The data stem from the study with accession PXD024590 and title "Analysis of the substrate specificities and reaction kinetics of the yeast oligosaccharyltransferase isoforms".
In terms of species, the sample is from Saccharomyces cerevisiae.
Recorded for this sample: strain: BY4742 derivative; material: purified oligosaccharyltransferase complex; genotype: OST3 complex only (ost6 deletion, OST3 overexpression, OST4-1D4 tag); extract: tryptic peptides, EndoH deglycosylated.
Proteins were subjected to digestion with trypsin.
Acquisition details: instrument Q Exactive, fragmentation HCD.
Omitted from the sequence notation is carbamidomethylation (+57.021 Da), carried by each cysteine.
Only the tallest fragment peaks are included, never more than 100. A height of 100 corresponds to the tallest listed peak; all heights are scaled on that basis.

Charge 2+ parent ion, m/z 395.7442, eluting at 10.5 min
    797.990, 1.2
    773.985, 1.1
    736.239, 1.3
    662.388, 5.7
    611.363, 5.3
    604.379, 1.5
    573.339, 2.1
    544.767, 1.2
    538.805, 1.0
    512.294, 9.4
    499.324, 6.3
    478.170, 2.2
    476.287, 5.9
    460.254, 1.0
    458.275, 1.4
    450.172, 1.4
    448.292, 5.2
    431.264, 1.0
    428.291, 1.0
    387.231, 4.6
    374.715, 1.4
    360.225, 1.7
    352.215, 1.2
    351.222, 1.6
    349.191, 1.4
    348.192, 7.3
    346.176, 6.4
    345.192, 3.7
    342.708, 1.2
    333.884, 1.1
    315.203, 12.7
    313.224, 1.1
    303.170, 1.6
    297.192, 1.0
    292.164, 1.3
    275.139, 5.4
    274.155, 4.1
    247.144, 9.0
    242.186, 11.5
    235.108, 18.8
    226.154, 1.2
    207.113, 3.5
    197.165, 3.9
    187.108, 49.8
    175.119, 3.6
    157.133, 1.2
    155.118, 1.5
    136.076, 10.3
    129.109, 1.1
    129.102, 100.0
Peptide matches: {"KYAIKPA": "confident"}
Formula: C38H63N9O9; Theoretical neutral mass: 789.4749 Da; Share of listed intensity explained: 42%; Cleavages seen: 6 of 6; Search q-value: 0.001; Source protein: Dolichyl-diphosphooligosaccharide--protein glycosyltransferase subunit STT3 (STT3, P39007); Position in protein: 437-443; Species: Saccharomyces cerevisiae; Measured neutral mass: 789.474 Da; Specificity: one end was not made by the enzyme
Identified fragments: y2 +PA 187.108; y3 +K 315.203; y4 +I 428.291; y5 +A 499.324; y6 +Y 662.388; b2 +KY 292.164; b4 +AI 476.287; b5 +K 604.379; b6++ +P 351.222; y3-H2O 297.192; b2-H2O 274.155; b2-NH3 275.139; b3-H2O 345.192; b3-NH3 346.176; b4-H2O 458.275; b6-NH3++ 342.708; a4 448.292; precursor-NH3++ 387.231; int(AIK) 313.224; int(YAI) 348.192; imm. Y 136.076